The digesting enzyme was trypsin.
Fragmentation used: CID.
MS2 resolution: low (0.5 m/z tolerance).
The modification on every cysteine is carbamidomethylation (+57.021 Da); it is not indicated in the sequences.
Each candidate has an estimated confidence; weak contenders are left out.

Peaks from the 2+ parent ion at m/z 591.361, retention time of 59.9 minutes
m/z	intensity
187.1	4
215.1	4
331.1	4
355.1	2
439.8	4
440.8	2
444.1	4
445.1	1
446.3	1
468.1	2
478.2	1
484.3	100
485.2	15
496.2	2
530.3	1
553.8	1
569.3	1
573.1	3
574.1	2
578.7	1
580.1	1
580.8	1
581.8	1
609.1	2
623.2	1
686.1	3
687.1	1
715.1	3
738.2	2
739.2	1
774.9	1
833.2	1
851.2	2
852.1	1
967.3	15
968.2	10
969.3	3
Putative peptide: TIPAILEIPSK 99%
PTMs: none; Monoisotopic mass: 1180.7067 Da; Explained intensity: 77%; Backbone bonds with an ion: 5 of 10; Measured neutral mass: 1180.707 Da; Stretches of unproven order: T1-I2, P3-I5, P9-K11
Labelled peaks: 187.1 (a2), 215.1 (b2), 331.1 (y3), 444.1 (y4), 445.1 (y4 isotope), 484.3 (y9++), 496.2 (b5), 573.1 (y5), 686.1 (y6), 687.1 (y6 isotope), 738.2 (b7), 739.2 (b7 isotope), 851.2 (b8), 852.1 (b8 isotope), 967.3 (y9), 968.2 (y9 isotope)